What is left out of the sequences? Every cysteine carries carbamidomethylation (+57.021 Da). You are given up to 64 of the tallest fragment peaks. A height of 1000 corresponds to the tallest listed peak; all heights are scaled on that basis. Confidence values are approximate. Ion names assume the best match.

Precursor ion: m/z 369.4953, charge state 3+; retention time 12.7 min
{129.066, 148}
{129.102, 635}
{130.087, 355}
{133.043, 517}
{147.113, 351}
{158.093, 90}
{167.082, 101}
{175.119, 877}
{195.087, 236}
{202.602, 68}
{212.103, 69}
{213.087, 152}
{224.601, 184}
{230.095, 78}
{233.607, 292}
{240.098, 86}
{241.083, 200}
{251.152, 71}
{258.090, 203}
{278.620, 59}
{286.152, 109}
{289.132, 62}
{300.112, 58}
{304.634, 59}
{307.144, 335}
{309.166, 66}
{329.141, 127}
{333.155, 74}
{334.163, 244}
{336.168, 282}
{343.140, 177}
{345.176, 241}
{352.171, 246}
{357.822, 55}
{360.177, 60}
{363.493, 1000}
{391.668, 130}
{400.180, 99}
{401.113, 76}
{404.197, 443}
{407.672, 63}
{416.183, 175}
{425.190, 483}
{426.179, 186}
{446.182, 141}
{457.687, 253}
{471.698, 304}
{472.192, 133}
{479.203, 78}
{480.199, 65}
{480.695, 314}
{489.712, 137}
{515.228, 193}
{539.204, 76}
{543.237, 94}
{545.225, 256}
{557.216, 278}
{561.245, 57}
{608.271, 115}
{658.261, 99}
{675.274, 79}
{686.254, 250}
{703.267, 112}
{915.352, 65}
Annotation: {"147.11": "y1 +K", "307.14": "y2 +C", "404.20": "y3 +P", "202.60": "y3(2+)", "345.18": "y5(2+) +RE", "425.19": "y6(2+) +C", "489.71": "y7(2+) +E", "129.10": "y1-18", "130.09": "y1-17", "289.13": "y2-18", "515.23": "y4-18", "336.17": "y5-18(2+)", "416.18": "y6-18(2+)", "240.10": "b2-18", "241.08": "b2-17", "401.11": "b3-17", "557.22": "b4-17", "278.62": "b4-18(2+)", "686.25": "b5-17", "343.14": "b5-18(2+)", "391.67": "b6-18(2+)", "363.49": "precursor-18(3+)", "230.10": "int. PC-28", "258.09": "int. PC", "286.15": "int. RE", "446.18": "int. ECR", "543.24": "int. CREP", "133.04": "immonium C(cam)"}
Match: QECREPCK, near certain
Modifications: only the fixed ones; Formula: C42H71N15O16S2; Calculated mass: 1105.4645 Da; Precursor error: -0.4 ppm; Bonds covered: 6 of 7; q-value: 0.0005; From protein: Fibrinogen beta chain (fgb, A0A8C4DSN1); Position in protein: 224-231; Protein's organism: Dicentrarchus labrax; Neutral mass: 1105.464 Da; Order not shown by the fragments: R4-E5

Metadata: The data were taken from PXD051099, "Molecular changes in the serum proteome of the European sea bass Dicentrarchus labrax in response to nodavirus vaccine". Taxon: Dicentrarchus labrax. Sample details: material: blood serum. Proteins were cut into peptides with trypsin. MS instrument: Orbitrap Exploris 480.